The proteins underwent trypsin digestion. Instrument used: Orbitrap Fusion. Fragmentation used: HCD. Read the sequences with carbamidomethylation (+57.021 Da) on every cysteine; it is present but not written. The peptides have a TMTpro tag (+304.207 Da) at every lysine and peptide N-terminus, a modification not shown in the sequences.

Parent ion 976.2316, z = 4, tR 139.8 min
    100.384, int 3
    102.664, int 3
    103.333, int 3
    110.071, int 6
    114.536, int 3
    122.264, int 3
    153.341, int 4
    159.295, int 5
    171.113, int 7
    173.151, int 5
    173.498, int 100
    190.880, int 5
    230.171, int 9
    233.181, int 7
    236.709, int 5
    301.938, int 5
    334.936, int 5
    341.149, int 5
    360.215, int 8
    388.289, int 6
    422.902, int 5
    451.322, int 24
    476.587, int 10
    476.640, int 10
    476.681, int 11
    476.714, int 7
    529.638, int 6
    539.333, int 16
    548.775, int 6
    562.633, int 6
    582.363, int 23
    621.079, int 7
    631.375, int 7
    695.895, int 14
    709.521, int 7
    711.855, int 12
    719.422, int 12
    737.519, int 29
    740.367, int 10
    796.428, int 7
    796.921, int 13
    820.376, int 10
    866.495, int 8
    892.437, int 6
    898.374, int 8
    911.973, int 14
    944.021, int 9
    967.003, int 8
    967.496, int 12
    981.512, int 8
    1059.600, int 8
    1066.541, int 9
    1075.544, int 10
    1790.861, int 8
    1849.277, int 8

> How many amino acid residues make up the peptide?
Length: 26 residues.

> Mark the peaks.
y1 451.322, y2 582.363, y3 719.422, y3(2+) 360.215, y4 866.495, y5 981.512, y6(2+) 548.775, y9(2+) 711.855, y10(2+) 740.367, y11(2+) 820.376, b1 737.519, b4(2+) 539.333, b6(2+) 631.375, b7(2+) 695.895, b9(2+) 796.921, b11(2+) 911.973, b14(2+) 1075.544, b12-H2O(2+) 967.496, b14-H2O(2+) 1066.541, a1 709.521, internal PEN 341.149, H immonium 110.071

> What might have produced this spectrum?
KPENPSESDTEEPTICGPTQDDFHMK (prob. 99%)

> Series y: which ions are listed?
y1, y2, y3, y4, y5, y6, y9, y10 and y11.

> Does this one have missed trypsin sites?
It has none.

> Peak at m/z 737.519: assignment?
That peak, m/z 737.519, is b1: the first residue (K), charge 1+.